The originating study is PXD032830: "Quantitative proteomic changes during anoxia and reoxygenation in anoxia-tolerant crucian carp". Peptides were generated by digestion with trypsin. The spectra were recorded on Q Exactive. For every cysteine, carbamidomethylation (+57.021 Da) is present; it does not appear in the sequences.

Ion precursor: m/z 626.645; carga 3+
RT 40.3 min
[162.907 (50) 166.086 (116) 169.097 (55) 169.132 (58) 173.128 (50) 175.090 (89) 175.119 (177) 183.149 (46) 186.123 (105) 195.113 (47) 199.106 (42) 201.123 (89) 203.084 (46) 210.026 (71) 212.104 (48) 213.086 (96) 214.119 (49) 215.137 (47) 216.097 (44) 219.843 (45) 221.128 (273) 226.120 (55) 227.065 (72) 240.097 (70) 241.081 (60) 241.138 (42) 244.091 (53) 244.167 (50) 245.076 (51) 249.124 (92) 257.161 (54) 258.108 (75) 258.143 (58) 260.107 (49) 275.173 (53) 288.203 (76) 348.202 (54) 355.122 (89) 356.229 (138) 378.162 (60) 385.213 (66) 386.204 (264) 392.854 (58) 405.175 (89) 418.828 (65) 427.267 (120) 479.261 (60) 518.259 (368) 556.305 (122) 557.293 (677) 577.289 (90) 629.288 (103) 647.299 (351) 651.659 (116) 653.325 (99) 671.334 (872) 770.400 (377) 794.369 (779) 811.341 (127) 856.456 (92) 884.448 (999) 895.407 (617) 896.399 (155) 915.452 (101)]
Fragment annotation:
275.173: y2+ +QK
518.259: y4+ +DQ
647.299: y5+ +E
794.369: y6+ +F
895.407: y7+ +T
186.123: b2+ +KG
356.229: b4+ +VA
427.267: b5+ +A
556.305: b6+ +E
671.334: b7+ +D
770.400: b8+ +V
884.448: b9+ +N
257.161: y2-H2O+
258.143: y2-NH3+
386.204: y3-NH3+
629.288: y5-H2O+
169.097: b2-NH3+
653.325: b7-H2O+
856.456: a9+
173.128: VT-CO internal
201.123: VT internal
214.119: VN internal
216.097: DQ-CO internal
221.128: TF-CO internal
227.065: ED-H2O internal
244.091: DQ internal
245.076: ED internal
249.124: TF internal
Rank 1: KGVAAEDVNVTFEDQQK
Confidence: very high
Chemical formula: C80H128N22O30; Monoisotopic mass: 1876.9167 Da; Bond coverage: 12 of 16; Observed mass: 1876.913 Da